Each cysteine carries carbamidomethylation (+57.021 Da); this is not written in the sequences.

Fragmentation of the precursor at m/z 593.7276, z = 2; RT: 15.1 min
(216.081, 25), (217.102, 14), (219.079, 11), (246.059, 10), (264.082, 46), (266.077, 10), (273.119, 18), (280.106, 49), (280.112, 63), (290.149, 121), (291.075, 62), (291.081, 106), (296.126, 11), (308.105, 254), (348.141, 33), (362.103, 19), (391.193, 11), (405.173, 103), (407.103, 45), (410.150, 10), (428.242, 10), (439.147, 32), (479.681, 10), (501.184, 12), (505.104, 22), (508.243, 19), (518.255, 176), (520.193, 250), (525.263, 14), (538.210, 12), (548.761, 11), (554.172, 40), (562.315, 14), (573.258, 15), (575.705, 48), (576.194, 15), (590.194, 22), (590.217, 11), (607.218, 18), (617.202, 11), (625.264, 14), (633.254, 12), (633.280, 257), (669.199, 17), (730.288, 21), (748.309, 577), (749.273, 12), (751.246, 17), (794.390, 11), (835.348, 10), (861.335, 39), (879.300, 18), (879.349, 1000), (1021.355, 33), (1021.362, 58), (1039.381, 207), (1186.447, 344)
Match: FCMDDLDDR, probability 99%
PTMs: only the fixed ones
Elemental formula: C47H71N13O19S2
Precursor mass error: -2.0 ppm
Share of listed intensity explained: 82%
Backbone bonds with an ion: 7 of 8
Species: Akkermansia muciniphila
Neutral mass: 1185.441 Da
Order not shown by the fragments: D8-R9
Fragment matches:
y2-NH3: 273.119
a2: 280.112
y2: 290.149
b2: 308.105
int MDD: 362.103
y3: 405.173
int CMD: 407.103
b3: 439.147
y4: 518.255
y8++: 520.193
b4: 554.172
y5: 633.280
b5: 669.199
y6: 748.309
y7-H2O: 861.335
b7-H2O: 879.300
y7: 879.349
y8-H2O: 1021.362
y8: 1039.381
precursor: 1186.447

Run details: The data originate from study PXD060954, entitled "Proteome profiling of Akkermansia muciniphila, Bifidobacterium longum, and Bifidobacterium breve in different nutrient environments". Species: Akkermansia muciniphila ATCC BAA-835. Conditions of this sample: strain: ATCC BAA-835; treatment: monoculture; medium: BHI base medium; material: cell pellet; time: 24 h. The proteins underwent trypsin digestion. Mass spectrometer used: timsTOF Pro.